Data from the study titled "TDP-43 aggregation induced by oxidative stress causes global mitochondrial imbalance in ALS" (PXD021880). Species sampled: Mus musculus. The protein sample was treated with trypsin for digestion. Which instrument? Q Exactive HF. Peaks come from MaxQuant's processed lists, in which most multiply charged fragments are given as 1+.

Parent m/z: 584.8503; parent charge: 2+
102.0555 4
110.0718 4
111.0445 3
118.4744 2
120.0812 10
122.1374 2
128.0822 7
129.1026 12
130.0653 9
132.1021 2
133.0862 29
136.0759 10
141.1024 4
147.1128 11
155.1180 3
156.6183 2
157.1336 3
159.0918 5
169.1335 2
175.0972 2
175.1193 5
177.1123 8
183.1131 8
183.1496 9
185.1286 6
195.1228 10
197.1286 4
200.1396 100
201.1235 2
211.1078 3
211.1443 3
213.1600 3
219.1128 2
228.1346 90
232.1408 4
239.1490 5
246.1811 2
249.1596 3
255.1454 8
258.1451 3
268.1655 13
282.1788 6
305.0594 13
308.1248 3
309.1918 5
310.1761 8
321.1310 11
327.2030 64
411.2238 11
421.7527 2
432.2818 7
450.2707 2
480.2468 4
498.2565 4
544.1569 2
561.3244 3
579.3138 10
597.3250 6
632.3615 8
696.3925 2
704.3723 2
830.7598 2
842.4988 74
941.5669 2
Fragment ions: y1 (147.1128), y2 (246.1811), y4 (432.2818), y5 (561.3244), y6 (632.3615), y8 (842.4988), y8(2+) (421.7527), y9 (941.5669), b2 (228.1346), b3 (327.2030), y1-H2O (129.1026), b2-NH3 (211.1078), b3-H2O (309.1918), b3-NH3 (310.1761), a2 (200.1396), LA-CO internal (157.1336), VP-CO internal (169.1335), PL-CO internal (183.1496), LA internal (185.1286), VP internal (197.1286), PL internal (211.1443), LV internal (213.1600), PLA internal (282.1788), PLAE internal (411.2238), PLAES internal (498.2565), PLAESV internal (597.3250), imm(E) (102.0555)
ID: NLVPLAESVVK
Match probability: 99%
Modified residues: none
Molecular formula: C53H93N13O16
Calculated monoisotopic mass: 1167.6863 Da
Precursor error: -0.2 ppm
Matched intensity: 68%
Neutral mass: 1167.686 Da
Order not fixed by the main ion series: N1-L2, P4-L5, S8-V9